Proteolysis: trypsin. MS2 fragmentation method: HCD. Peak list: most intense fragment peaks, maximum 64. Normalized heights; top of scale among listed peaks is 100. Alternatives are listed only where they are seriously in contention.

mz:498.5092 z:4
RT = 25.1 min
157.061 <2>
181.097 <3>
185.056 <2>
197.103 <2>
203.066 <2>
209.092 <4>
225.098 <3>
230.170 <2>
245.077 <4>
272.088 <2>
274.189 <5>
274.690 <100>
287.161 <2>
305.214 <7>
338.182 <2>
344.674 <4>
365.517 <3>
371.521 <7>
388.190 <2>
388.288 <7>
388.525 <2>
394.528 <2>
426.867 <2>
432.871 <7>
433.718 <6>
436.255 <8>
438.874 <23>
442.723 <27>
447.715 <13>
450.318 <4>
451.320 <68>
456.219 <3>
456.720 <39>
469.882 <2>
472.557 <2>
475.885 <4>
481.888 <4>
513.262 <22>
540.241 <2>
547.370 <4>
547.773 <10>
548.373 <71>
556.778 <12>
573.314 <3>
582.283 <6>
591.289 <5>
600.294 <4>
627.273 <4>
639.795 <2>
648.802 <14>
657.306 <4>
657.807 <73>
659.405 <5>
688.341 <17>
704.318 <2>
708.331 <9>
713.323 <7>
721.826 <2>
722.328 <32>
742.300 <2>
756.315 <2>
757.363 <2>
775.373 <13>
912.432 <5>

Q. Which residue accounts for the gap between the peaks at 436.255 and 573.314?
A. It works out to 137.059, which fits histidine (H) (residue mass 137.059).

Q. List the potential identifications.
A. [TMTpro]-MHDSHLSSDEPK[TMTpro]
Confidence: 0.99
Alternatives: none

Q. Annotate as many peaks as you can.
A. [(451.320, "y1"), (548.373, "y2"), (274.690, "y2^2+"), (436.255, "b1"), (573.314, "b2"), (287.161, "b2^2+"), (688.341, "b3"), (344.674, "b3^2+"), (775.373, "b4"), (388.190, "b4^2+"), (912.432, "b5"), (456.720, "b5^2+"), (513.262, "b6^2+"), (556.778, "b7^2+"), (371.521, "b7^3+"), (600.294, "b8^2+"), (657.807, "b9^2+"), (438.874, "b9^3+"), (722.328, "b10^2+"), (481.888, "b10^3+"), (659.405, "y3-18"), (757.363, "b4-18"), (447.715, "b5-18^2+"), (547.773, "b7-18^2+"), (591.289, "b8-18^2+"), (648.802, "b9-18^2+"), (713.323, "b10-18^2+"), (185.056, "internal DS-18"), (197.103, "internal SH-28"), (203.066, "internal DS"), (225.098, "internal SH"), (245.077, "internal DE"), (338.182, "internal SHL"), (305.214, "tag ion")]

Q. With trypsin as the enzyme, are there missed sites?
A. None.